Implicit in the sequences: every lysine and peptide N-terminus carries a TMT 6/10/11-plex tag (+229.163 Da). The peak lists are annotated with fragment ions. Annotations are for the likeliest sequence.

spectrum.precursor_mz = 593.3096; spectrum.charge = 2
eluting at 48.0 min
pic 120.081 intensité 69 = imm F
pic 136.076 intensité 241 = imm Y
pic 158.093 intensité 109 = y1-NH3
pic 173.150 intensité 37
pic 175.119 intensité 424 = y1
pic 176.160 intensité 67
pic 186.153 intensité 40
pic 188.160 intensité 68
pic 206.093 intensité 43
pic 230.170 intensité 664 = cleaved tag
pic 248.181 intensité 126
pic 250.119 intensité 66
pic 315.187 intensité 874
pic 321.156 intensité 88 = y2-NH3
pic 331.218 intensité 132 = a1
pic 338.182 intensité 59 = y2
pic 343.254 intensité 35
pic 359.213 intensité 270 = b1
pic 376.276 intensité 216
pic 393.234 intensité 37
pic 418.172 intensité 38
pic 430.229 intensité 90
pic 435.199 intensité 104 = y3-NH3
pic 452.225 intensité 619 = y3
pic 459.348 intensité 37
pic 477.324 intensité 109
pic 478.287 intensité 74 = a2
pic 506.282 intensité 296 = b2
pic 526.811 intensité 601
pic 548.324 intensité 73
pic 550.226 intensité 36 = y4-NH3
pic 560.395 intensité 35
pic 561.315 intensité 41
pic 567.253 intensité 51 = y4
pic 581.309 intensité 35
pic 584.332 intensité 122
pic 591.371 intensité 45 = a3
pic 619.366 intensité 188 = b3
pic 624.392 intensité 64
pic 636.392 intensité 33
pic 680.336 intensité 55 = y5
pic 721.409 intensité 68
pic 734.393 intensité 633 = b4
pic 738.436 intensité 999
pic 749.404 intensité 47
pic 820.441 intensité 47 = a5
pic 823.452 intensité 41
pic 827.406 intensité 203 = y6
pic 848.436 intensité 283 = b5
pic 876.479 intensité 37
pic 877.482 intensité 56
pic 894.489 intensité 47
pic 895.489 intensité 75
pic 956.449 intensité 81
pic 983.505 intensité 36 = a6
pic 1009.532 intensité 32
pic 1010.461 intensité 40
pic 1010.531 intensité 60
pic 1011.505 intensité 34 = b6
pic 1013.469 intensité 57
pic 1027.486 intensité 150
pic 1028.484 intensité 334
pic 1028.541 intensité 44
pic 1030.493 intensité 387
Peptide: EFLDNYR - firm, 99%
Mods: only the fixed ones
Elemental formula: C51[13C]4H81N12[15N]O16
Calculated monoisotopic mass: 1184.6029 Da
Intensity explained: 47%
Organism: Drosophila melanogaster
Precursor neutral mass: 1184.605 Da

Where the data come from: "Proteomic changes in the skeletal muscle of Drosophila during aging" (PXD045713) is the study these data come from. The sample was prepared from Drosophila melanogaster. Experimental condition: run type: fraction series; strain: w1118; material: thorax (skeletal muscle), male; mixed conditions: age 1 week and 8 weeks; fraction: 15. The protease used was trypsin. The peptide ions were fragmented by HCD; the mass spectrometer was Orbitrap Fusion.